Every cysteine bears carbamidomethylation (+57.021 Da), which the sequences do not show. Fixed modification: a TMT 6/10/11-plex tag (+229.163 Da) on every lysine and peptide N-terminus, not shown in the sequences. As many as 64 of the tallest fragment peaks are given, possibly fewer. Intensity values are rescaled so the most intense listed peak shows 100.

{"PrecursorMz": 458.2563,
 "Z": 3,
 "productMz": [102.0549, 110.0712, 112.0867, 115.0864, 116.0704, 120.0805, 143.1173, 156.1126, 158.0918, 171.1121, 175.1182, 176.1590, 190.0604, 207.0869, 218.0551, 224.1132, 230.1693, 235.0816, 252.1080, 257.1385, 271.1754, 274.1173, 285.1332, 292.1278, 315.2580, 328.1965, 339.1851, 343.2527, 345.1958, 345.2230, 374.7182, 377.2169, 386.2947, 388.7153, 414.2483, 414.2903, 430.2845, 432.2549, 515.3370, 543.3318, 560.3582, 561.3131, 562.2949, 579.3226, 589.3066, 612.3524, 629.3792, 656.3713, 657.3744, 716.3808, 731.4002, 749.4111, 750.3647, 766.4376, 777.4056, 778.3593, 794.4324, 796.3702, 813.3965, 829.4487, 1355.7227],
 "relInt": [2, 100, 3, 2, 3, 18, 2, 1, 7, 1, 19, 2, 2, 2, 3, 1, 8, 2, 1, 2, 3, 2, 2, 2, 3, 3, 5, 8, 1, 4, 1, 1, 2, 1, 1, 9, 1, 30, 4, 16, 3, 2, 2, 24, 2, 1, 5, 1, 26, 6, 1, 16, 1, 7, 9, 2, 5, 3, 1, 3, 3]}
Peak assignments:
y1 +R: 175.12
y3 +GL: 345.22
y4 +S: 432.25
y5 +F: 579.32
y6 +H: 716.38
b1 +L: 343.25
b2 +A: 414.29
b3 +E: 543.33
b4 +N: 657.37
b5 +H: 794.43
y1-NH3: 158.09
y2-NH3: 271.18
y3-NH3: 328.20
y4-H2O: 414.25
y5-H2O: 561.31
y5-NH3: 562.29
y7-NH3: 813.40
b5-NH3: 777.41
b5-H2O++: 388.72
a1: 315.26
a2: 386.29
a3: 515.34
a4: 629.38
a5: 766.44
internal-GL-CO: 143.12
internal-GL: 171.11
internal-NH-CO: 224.11
internal-NH: 252.11
internal-HF-CO: 257.14
internal-FSG-H2O: 274.12
internal-HF: 285.13
internal-FSG: 292.13
immonium E: 102.05
immonium H: 110.07
immonium R-NH3: 112.09
immonium F: 120.08
tag ion: 230.17
Assignment: LAENHFSGLR, probability 99%
Monoisotopic mass: 1371.7462 Da | Precursor mass error: +0.6 ppm | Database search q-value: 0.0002 | Protein: Mitochondrial-processing peptidase subunit beta (NEMVEDRAFT_v1g168160, A7S9Y6) | Residues: 252-261 | Taxon: Nematostella vectensis | Neutral mass: 1371.747 Da

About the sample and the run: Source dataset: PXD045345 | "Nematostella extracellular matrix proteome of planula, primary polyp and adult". Origin (species): Nematostella vectensis. Sample conditions: material: decellularized mesoglea (extracellular matrix). The digest was prepared with trypsin. The data come from Q Exactive.